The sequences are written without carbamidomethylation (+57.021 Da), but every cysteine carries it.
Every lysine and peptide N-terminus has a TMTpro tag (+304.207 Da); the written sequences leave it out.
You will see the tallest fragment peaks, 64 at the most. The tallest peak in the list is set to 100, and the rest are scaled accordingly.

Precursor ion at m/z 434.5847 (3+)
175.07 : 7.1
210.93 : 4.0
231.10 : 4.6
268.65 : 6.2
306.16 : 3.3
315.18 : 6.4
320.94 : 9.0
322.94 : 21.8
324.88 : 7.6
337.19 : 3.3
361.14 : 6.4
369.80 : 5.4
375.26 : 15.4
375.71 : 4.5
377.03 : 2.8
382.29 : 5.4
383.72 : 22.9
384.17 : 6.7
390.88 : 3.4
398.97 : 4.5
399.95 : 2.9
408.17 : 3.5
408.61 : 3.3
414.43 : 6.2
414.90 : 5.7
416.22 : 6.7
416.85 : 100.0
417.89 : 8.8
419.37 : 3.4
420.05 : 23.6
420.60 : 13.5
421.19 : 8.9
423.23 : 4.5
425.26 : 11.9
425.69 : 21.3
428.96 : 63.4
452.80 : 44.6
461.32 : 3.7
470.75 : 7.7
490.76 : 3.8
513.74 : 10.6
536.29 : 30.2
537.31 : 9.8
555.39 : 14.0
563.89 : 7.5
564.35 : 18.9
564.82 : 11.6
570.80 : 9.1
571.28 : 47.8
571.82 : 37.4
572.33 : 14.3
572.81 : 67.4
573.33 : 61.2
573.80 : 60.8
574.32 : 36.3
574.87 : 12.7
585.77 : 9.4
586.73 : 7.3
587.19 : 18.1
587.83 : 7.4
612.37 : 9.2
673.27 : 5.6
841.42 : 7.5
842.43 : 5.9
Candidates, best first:
* RPAHPYTR 0.98
PTMs: only the fixed ones
Monoisotopic mass: 1300.7325 Da
Precursor error: -0.2 ppm
Cleavages seen: 5 of 7
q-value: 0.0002
Neutral mass: 1300.732 Da
What each peak is: 175.07 y1; 536.29 y4; 268.65 y4(2+); 673.27 y5; 841.42 y7; 461.32 b1; 383.72 b4(2+); 513.74 b6(2+); 564.35 b7(2+); 612.37 b3-17; 555.39 b7-18(2+); 428.96 precursor-18(3+); 537.31 y4+i

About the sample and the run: The analysed material came from Streptomyces formicae. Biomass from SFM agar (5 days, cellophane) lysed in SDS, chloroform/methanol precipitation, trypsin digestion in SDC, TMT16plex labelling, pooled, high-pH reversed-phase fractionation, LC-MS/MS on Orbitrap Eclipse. Experimental condition: material: whole-cell biomass; medium: SFM agar; time: 5 days growth. The proteins had been digested by trypsin. Instrument and fragmentation method: Orbitrap Eclipse, CID. Expect fragment mass errors of up to 0.5 m/z.